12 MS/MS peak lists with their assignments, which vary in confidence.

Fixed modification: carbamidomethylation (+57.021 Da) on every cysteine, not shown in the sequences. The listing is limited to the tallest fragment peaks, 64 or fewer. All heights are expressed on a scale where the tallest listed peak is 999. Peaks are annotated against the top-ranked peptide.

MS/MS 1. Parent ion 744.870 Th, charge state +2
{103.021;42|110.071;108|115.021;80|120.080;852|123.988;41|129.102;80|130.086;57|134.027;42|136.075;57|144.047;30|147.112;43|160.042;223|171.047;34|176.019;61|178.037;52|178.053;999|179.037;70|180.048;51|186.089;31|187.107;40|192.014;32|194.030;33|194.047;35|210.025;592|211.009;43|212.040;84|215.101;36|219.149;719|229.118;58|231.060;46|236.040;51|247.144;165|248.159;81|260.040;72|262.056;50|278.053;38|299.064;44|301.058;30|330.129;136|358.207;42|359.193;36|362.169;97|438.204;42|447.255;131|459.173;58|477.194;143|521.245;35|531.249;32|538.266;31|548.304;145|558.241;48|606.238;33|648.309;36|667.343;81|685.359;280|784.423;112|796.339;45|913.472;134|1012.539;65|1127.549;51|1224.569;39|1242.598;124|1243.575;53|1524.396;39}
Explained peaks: no assignments
Putative peptide: unidentified

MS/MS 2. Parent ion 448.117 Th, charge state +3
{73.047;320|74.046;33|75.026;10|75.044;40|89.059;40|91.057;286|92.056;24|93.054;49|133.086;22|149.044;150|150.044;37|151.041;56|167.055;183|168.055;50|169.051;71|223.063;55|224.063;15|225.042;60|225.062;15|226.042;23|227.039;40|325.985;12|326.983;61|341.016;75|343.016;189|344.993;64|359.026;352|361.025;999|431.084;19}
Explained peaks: no assignments
Putative peptide: unassigned

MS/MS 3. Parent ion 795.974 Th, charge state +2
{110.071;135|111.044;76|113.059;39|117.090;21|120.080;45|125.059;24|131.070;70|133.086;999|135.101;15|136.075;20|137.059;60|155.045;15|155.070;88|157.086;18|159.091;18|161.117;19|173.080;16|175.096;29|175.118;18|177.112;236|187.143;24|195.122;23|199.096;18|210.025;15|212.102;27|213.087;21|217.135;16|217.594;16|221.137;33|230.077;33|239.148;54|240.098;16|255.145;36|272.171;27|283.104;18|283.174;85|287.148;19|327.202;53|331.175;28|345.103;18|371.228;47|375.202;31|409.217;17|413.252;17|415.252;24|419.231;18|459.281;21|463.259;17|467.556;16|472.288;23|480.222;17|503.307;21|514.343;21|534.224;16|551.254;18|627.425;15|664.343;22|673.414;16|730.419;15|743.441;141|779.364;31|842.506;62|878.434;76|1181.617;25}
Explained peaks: no assignments
Putative peptide: not identified

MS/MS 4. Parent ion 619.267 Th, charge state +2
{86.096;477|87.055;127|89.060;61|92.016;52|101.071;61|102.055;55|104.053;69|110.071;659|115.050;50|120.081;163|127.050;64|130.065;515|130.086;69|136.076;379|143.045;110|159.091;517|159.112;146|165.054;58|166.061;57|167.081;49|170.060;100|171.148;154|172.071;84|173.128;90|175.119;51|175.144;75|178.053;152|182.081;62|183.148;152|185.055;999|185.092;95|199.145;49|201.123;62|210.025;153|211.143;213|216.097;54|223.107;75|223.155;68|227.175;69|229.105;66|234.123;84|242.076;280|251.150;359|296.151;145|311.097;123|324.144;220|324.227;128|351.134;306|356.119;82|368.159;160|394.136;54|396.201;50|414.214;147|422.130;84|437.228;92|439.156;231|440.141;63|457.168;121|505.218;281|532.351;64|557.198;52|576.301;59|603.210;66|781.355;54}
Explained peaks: no assignments
Putative peptide: no peptide assigned

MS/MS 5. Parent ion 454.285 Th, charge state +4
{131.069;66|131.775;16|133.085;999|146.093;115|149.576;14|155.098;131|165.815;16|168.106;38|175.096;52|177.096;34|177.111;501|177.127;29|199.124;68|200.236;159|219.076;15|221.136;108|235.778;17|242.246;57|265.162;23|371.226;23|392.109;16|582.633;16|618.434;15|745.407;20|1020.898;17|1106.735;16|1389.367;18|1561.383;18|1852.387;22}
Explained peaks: no assignments
Putative peptide: no confident match

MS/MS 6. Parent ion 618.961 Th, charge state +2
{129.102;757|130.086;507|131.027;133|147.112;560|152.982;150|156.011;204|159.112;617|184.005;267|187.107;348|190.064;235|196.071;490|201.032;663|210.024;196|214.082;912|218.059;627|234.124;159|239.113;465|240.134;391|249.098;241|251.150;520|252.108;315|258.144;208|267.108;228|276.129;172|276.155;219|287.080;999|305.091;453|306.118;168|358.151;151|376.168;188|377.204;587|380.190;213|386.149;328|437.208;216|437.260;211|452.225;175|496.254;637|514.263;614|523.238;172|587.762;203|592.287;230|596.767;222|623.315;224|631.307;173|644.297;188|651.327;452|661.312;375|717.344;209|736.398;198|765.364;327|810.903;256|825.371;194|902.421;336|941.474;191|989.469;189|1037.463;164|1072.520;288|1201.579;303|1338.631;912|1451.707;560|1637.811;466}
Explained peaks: no assignments
Putative peptide: unknown

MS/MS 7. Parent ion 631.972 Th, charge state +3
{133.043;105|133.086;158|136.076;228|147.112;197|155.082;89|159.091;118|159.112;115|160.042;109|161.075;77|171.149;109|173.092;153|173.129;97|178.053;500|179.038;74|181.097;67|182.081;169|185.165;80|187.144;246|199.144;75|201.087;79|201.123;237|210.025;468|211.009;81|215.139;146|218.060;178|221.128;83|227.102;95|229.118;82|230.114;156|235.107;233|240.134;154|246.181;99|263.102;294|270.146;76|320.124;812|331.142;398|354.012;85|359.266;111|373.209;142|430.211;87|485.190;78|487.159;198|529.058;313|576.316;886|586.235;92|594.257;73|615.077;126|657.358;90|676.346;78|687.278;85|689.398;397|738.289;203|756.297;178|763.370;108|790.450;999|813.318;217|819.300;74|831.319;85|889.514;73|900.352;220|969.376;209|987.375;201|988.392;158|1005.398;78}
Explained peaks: no assignments
Putative peptide: unassigned

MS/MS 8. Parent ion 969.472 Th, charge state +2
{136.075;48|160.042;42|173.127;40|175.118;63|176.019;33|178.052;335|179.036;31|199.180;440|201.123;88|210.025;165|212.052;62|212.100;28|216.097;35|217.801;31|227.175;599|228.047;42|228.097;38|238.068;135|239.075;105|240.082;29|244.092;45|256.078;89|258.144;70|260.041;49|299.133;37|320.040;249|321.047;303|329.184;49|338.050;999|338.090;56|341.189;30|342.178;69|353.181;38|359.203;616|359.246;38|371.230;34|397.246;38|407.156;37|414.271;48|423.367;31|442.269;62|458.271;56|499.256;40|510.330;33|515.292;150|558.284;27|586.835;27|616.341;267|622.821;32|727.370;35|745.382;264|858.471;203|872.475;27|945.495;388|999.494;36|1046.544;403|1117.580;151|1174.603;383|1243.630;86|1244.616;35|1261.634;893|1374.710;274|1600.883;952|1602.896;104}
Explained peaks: no assignments
Putative peptide: no reliable match

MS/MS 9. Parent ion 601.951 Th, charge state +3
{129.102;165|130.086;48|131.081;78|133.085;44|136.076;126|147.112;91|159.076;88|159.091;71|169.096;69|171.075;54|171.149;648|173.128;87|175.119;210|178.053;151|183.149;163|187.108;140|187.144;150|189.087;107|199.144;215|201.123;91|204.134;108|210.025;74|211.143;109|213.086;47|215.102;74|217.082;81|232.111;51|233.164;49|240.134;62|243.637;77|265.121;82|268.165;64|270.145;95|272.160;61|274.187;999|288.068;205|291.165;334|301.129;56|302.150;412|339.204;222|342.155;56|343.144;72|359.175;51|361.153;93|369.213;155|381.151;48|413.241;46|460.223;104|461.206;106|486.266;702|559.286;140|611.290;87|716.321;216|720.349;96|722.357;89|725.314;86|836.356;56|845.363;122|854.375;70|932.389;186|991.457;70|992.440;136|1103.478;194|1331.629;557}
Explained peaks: y2 = 274.187 | y4 = 486.266 | y6 = 716.321 | y1 = 175.119 | y8 = 932.389 | b5 = 559.286 | y7 = 845.363 | b4 = 460.223 | b3 = 361.153 | b2 = 201.123 | y13^2 = 722.357 | a2 = 173.128 | y4^2 = 243.637 | b3-H2O = 343.144 | internal-CVV = 359.175 | internal-VVVD = 413.241
Putative peptide: VTCVVVDVSEDDPDVR
Confidence in the match: high
Source protein: MAb 110 heavy chain (HC, A0A0F7QZE4)

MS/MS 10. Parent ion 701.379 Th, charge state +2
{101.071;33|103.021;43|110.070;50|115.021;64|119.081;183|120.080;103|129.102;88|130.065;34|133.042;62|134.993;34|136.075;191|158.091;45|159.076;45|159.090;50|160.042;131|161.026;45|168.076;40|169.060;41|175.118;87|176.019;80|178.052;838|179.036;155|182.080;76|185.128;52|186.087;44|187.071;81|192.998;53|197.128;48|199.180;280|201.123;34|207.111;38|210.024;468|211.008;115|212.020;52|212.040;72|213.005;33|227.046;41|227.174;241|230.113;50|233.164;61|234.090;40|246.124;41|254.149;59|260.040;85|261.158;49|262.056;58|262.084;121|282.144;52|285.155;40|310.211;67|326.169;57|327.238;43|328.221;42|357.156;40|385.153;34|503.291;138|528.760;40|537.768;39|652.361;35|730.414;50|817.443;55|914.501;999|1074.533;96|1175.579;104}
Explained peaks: no assignments
Putative peptide: unknown

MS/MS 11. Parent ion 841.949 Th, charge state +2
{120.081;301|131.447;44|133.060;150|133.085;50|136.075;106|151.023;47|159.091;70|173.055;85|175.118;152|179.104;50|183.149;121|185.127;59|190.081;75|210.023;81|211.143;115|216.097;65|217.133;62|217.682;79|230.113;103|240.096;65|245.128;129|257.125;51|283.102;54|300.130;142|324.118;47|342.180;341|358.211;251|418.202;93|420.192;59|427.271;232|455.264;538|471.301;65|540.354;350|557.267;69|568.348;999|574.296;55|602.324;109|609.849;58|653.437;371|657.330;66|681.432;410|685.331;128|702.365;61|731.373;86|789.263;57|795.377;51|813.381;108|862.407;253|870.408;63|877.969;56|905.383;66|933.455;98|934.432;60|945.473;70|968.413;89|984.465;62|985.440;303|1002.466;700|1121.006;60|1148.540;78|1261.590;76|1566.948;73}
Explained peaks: no assignments
Putative peptide: not identified

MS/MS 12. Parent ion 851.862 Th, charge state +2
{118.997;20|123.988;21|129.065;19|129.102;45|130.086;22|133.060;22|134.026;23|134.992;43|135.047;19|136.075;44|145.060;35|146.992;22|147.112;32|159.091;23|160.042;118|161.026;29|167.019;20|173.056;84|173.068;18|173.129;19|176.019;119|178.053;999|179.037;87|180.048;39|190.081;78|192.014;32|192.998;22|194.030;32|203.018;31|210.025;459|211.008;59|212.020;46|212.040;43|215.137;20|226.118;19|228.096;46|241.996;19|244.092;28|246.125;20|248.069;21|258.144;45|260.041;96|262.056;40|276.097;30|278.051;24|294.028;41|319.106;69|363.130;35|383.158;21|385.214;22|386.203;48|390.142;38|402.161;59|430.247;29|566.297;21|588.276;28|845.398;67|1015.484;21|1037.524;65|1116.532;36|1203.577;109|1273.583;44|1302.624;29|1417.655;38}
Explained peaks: no assignments
Putative peptide: no reliable match

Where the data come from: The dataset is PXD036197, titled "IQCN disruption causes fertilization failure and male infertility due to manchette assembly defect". Sample species: Mus musculus. Cleaved with trypsin. Instrument: Q Exactive HF. Note that fragments of known charge are reported as if singly charged.